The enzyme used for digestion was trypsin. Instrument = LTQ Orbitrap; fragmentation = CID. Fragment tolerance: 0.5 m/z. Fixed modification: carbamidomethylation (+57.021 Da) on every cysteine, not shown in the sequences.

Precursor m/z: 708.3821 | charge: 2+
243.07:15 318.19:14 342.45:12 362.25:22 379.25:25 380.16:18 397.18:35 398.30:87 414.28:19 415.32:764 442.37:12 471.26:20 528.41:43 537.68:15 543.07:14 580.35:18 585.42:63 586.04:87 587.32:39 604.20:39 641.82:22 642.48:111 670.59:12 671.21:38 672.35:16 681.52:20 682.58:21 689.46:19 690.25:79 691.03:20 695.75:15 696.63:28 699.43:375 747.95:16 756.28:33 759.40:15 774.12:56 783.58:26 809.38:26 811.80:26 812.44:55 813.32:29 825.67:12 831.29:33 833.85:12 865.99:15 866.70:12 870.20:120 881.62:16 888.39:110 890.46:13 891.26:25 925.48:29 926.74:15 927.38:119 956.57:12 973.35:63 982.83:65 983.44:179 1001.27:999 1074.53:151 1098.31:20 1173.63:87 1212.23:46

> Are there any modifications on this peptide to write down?
Negative.

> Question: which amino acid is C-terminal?
Lysine, i.e. K.

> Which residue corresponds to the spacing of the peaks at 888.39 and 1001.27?
Measured gap 112.88 versus residue mass 113.08: a match to leucine or isoleucine (L/I).

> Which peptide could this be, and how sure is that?
1. EIVFDIGGGIPNGK (firm)

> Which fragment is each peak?
y(4) 415.32 | y(5) 528.41 | y(6) 585.42 | y(7) 642.48 | y(9) 812.44 | y(10) 927.38 | y(11) 1074.53 | y(12) 1173.63 | b(5) 604.20 | b(8) 831.29 | b(9) 888.39 | b(10) 1001.27 | y(4)-H2O 397.18 | b(4)-H2O 471.26 | b(5)-H2O 586.04 | b(7)-H2O 756.28 | b(9)-H2O 870.20 | b(10)-H2O 983.44 | y(4)-NH3 or y(9)-NH3^2+ 398.30

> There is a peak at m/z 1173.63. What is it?
The annotation at m/z 1173.63 is y(12), which stands for the last 12 residues (VFDIGGGIPNGK), charge 1+.

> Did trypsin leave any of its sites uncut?
No missed cleavages.

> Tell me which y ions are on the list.
y4, y5, y6, y7, y9, y10, y11 and y12.

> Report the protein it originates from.
NADH-quinone oxidoreductase subunit NuoF (hndC_1, A0A1F2PMM4, Acetobacterium wieringae), residues 378 to 391 (not unique: other genes encoding it, 1).